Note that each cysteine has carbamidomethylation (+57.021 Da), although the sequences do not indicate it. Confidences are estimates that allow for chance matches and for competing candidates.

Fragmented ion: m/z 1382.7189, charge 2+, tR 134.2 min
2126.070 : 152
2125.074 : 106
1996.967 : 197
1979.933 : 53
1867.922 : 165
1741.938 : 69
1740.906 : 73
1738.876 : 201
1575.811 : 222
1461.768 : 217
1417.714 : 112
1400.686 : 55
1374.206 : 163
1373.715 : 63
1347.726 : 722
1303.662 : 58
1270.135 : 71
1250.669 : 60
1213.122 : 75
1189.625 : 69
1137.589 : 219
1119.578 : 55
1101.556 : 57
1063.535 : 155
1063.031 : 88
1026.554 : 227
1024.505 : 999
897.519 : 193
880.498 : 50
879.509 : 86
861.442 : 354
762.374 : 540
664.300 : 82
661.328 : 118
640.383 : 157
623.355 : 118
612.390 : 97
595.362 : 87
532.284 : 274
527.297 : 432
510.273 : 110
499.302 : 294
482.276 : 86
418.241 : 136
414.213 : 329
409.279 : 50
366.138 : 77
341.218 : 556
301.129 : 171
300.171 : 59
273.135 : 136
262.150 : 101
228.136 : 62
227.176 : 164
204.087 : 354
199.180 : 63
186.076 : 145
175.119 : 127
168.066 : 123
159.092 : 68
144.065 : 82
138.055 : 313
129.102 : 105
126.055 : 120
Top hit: ILNWLKEEYNNPLIYVTENGVSR, 99%
Formula: C126H194N32O38 | Calculated mass: 2763.4232 Da | Precursor error: +0.0 ppm | Matched intensity: 80% | Bonds covered: 20 of 22 | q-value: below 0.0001 | Taxon: Mus musculus | Order not shown by the fragments: G20-V21
Fragment matches:
m/z 175.119: y1+
m/z 262.150: y2+
m/z 418.241: y4+
m/z 532.284: y5+
m/z 661.328: y6+
m/z 762.374: y7+
m/z 861.442: y8+
m/z 1024.505: y9+
m/z 1137.589: y10+
m/z 1250.669: y11+
m/z 1347.726: y12+
m/z 1461.768: y13+
m/z 1575.811: y14+
m/z 1738.876: y15+
m/z 1867.922: y16+
m/z 1996.967: y17+
m/z 1063.031: y18++
m/z 1119.578: y19++
m/z 227.176: b2+
m/z 341.218: b3+
m/z 527.297: b4+
m/z 640.383: b5+
m/z 897.519: b7+
m/z 1026.554: b8+
m/z 1189.625: b9+
m/z 1303.662: b10+
m/z 1417.714: b11+
m/z 1979.933: y17-NH3+
m/z 510.273: b4-NH3+
m/z 623.355: b5-NH3+
m/z 879.509: b7-H2O+
m/z 880.498: b7-NH3+
m/z 1400.686: b11-NH3+
m/z 199.180: a2+
m/z 499.302: a4+
m/z 612.390: a5+
m/z 1373.715: precursor-H2O++
m/z 1374.206: precursor-NH3++
m/z 228.136: int LN
m/z 273.135: int NW-CO
m/z 300.171: int WL
m/z 301.129: int NW
m/z 414.213: int LNW
m/z 159.092: immonium W
m/z 1063.535: y18++ iso1

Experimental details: Sample origin: Mus musculus. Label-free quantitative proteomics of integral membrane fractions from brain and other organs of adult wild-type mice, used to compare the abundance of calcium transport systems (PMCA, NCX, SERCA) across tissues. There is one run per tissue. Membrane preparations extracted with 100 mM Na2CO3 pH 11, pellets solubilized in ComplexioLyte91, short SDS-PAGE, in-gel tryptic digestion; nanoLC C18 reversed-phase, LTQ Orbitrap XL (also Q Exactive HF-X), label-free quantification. The sample was digested using trypsin.